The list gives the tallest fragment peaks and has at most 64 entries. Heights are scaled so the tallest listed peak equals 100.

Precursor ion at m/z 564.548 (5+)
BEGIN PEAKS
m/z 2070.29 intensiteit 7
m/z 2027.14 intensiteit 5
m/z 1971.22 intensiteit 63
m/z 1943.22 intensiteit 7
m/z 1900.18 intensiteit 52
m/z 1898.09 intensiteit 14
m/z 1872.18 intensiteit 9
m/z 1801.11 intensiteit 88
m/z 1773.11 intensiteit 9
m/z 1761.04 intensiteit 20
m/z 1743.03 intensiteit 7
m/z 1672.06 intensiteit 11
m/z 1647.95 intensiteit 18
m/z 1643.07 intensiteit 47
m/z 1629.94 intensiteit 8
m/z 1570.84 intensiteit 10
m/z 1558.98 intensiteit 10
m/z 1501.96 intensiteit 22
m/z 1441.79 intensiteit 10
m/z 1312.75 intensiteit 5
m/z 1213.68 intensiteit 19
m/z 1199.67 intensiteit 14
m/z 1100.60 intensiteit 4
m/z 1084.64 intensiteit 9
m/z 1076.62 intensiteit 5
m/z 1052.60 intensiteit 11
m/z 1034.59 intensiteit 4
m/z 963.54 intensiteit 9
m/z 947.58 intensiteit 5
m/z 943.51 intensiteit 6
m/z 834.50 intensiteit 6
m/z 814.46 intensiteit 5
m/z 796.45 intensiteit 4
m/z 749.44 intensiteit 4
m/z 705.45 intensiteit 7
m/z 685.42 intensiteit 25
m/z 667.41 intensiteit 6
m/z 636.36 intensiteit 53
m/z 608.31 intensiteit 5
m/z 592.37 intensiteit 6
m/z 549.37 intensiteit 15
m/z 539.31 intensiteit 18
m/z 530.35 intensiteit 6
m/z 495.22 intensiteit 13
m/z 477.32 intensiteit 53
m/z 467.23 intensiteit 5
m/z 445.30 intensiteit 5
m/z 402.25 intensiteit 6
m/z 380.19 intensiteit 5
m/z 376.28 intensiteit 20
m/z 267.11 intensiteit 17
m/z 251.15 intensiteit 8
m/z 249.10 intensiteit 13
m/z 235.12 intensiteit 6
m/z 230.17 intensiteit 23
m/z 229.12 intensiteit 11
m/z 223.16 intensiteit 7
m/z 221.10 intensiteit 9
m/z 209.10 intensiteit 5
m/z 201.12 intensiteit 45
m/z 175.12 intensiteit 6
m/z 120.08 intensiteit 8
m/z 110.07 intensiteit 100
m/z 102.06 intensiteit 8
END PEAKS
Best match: [+229.1629]-VLEK[+229.1629]TK[+229.1629]DGLEVAVLPHNIR
Estimated confidence: 0.99
Bonds covered: 11 of 18
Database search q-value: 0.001
Protein match: Protein RRP5 homolog (PDCD11, Q14690)
Protein positions: 643-661
Protein's organism: Homo sapiens
Annotation:
- imm H, 110.07
- b10, 1801.11
- b12, 1971.22
- y5, 636.36
- b11, 1900.18
- int EV-CO, 201.12
- tag ion, 230.17
- b7, 1501.96
- y4, 539.31
- b9, 1672.06
- int EV, 229.12
- b8, 1558.98
- a10, 1773.11
- a11, 1872.18
- imm E, 102.06
- a12, 1943.22
- b13, 2070.29
- y1, 175.12
- int PH, 235.12
- y3, 402.25
- y6, 749.44

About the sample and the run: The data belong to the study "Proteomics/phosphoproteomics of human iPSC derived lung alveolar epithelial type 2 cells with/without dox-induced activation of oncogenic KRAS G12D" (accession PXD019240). The sample derives from Homo sapiens. Sample details: strain: iPSC line with NKX2-1 GFP and SFTPC tdTomato reporters; material: iPSC-derived alveolar epithelial type 2 cells; genotype: doxycycline-inducible KRAS G12D in AAVS1; extract: whole proteome; tmt mix: doxycycline vs vehicle. Protease for the digest: trypsin. Instrument for these spectra: Q Exactive HF-X. Fragments with a clear isotope pattern were recalculated as singly charged ions.